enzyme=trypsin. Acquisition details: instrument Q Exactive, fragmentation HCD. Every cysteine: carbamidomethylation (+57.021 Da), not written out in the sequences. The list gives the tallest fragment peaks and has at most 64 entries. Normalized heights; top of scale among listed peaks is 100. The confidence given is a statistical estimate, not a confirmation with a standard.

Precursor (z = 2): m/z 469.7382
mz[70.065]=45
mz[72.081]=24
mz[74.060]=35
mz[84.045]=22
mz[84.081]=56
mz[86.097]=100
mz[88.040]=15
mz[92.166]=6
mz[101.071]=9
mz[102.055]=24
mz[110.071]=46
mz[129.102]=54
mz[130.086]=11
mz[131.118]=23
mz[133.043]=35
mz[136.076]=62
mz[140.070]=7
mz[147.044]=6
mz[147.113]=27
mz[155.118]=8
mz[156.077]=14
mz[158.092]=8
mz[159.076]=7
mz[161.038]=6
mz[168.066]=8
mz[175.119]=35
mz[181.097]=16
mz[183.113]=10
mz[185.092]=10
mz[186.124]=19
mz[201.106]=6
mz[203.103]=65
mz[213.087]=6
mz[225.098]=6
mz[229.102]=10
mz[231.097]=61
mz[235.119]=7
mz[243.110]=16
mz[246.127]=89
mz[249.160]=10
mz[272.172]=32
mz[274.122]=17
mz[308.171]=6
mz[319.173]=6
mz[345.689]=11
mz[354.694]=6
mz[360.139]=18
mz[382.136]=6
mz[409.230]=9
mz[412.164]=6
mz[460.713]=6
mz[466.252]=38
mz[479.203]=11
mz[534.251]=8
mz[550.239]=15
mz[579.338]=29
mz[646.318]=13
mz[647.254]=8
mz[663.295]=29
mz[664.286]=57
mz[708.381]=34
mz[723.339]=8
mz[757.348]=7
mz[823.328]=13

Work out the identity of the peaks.
70.065 immonium P
74.060 a_1
84.045 immonium E-H2O
86.097 immonium L/I
102.055 immonium E
110.071 immonium H
158.092 y_1-NH3
175.119 y_1
203.103 a_2
213.087 b_2-H2O
231.097 b_2
235.119 internal HP
272.172 y_2
308.171 internal LGH
345.689 y_6-H2O²⁺
354.694 y_6²⁺
360.139 b_3
409.230 y_3
466.252 y_4
579.338 y_5
708.381 y_6

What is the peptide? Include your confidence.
{"TEELGHPR": "firm, 99%"}
Looks chimeric with: CLNACSGR/2 at m/z 469.20, with b_2 274.122, y_3 319.173, y_4 479.203, y_5 550.239, y_6 664.286